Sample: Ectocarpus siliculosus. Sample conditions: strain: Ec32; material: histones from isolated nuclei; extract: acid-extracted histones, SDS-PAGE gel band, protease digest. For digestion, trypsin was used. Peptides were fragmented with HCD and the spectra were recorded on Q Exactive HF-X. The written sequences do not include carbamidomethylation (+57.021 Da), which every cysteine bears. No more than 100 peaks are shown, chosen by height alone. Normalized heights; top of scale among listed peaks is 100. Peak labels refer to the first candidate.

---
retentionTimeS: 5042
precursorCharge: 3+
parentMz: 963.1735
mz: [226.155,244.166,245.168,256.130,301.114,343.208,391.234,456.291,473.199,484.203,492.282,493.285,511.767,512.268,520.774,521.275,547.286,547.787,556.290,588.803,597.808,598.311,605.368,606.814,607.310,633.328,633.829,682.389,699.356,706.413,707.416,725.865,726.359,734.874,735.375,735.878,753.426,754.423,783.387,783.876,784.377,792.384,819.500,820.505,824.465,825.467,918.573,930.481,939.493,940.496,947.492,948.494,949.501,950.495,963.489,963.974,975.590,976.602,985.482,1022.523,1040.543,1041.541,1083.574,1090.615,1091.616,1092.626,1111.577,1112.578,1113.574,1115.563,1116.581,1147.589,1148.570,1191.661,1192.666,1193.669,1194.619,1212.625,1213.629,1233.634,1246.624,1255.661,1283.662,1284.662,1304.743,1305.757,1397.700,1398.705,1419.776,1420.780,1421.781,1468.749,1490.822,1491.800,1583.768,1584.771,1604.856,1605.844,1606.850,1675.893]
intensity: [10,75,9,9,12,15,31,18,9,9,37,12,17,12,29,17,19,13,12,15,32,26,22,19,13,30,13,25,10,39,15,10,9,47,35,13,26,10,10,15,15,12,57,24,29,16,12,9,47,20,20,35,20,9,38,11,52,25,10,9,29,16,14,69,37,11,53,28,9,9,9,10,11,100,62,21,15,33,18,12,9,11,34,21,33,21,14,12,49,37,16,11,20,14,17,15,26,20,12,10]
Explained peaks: 244.166 -> y2 +PK; 391.234 -> y3 +F; 492.282 -> y4 +T; 605.368 -> y5 +I; 706.413 -> y6 +T; 819.500 -> y7 +L; 918.573 -> y8 +V; 975.590 -> y9 +G; 1090.615 -> y10 +D; 1191.661 -> y11 +T; 1304.743 -> y12 +L; 1419.776 -> y13 +D; 1490.822 -> y14 +A; 1604.856 -> y15 +N; 1675.893 -> y16 +A; 343.208 -> b3 +SVR; 456.291 -> b4 +L; 682.389 -> b6 +PE; 753.426 -> b7 +A; 824.465 -> b8 +A; 939.493 -> b9 +D; 1040.543 -> b10 +T; 520.774 -> b10²⁺; 1111.577 -> b11 +A; 556.290 -> b11²⁺; 1212.625 -> b12 +T; 606.814 -> b12²⁺; 1283.662 -> b13 +A; 1397.700 -> b14 +N; 699.356 -> b14²⁺; 1468.749 -> b15 +A; 734.874 -> b15²⁺; 1583.768 -> b16 +D; 792.384 -> b16²⁺; 985.482 -> b20²⁺; 226.155 -> y2-H2O; 1022.523 -> b10-H2O; 511.767 -> b10-H2O²⁺; 547.286 -> b11-H2O²⁺; 1194.619 -> b12-H2O; 597.808 -> b12-H2O²⁺; 633.328 -> b13-H2O²⁺; 725.865 -> b15-H2O²⁺; 783.387 -> b16-H2O²⁺; 783.876 -> b16-NH3²⁺; 1083.574 -> a11; 1255.661 -> a13; 301.114 -> internal-NAD; 484.203 -> internal-PEAAD; 245.168 -> y2 isotope; 493.285 -> y4 isotope; 512.268 -> b10-H2O²⁺ isotope; 521.275 -> b10²⁺ isotope; 547.787 -> b11-H2O²⁺ isotope; 598.311 -> b12-H2O²⁺ isotope; 633.829 -> b13-H2O²⁺ isotope; 707.416 -> y6 isotope; 735.375 -> b15²⁺ isotope; 735.878 -> b15²⁺ 2nd isotope; 754.423 -> b7 isotope; 784.377 -> b16-NH3²⁺ isotope; 820.505 -> y7 isotope; 825.467 -> b8 isotope; 940.496 -> b9 isotope; 1041.541 -> b10 isotope; 1091.616 -> y10 isotope; 1092.626 -> y10 2nd isotope; 1112.578 -> b11 isotope; 1113.574 -> b11 2nd isotope; 1192.666 -> y11 isotope; 1193.669 -> y11 2nd isotope; 1213.629 -> b12 isotope; 1284.662 -> b13 isotope; 1305.757 -> y12 isotope; 1398.705 -> b14 isotope; 1420.780 -> y13 isotope; 1421.781 -> y13 2nd isotope; 1584.771 -> b16 isotope
Possible identities:
1. SVRLPEAADTATANADLTDGVLTITFPK | very high
Mods: none | Precursor mass error: +0.4 ppm | Explained intensity: 85% | Backbone bonds with an ion: 23 of 27 | Source protein: Small heat shock protein heat shock protein 20 (HSP20, D7FUU6) | Protein positions: 137-164